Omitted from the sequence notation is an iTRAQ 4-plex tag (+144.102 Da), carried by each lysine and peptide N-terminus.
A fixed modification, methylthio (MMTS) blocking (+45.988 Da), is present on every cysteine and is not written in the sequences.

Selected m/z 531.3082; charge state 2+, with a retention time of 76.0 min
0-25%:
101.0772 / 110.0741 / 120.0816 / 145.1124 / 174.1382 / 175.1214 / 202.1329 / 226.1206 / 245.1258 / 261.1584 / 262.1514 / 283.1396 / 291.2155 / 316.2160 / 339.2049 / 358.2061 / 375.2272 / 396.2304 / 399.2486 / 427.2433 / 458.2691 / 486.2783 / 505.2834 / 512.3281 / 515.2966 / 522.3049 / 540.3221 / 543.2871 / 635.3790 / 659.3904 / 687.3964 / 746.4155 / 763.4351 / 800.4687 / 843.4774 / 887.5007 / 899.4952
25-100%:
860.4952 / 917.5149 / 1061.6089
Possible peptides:
  GPQLFLSR - 0.99
Modified residues: only the fixed ones
Chemical formula: C46[13C]3H80N13[15N]O12
Share of listed intensity explained: 50%
Bond coverage: 7 of 7
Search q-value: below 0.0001
Taxon: Acidithiobacillus ferrooxidans
Measured neutral mass: 1060.602 Da
Residues the ladder does not order: none
Marked peaks: 120.0816 immonium F, 174.1382 a1, 175.1214 y1, 202.1329 b1, 226.1206 internal PQ, 245.1258 y2-NH3, 261.1584 internal LF, 262.1514 y2, 339.2049 internal PQL, 358.2061 y3-NH3, 399.2486 a3, 427.2433 b3, 505.2834 y4-NH3, 512.3281 a4, 522.3049 y4, 540.3221 b4, 635.3790 y5, 687.3964 b5, 746.4155 y6-NH3, 763.4351 y6, 800.4687 b6, 843.4774 y7-NH3, 860.4952 y7, 887.5007 b7

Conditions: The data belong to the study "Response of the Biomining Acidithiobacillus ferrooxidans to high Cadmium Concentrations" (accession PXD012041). Taxon: Acidithiobacillus ferrooxidans ATCC 53993. Sample conditions: strain: ATCC 53993; material: cells; itraq mix: control (114), adapted to 100 mM CdSO4 (115), 60 min shock in 75 mM CdSO4 (116). Peptides were generated by digestion with trypsin. Measurements were performed with TripleTOF 5600 as the instrument.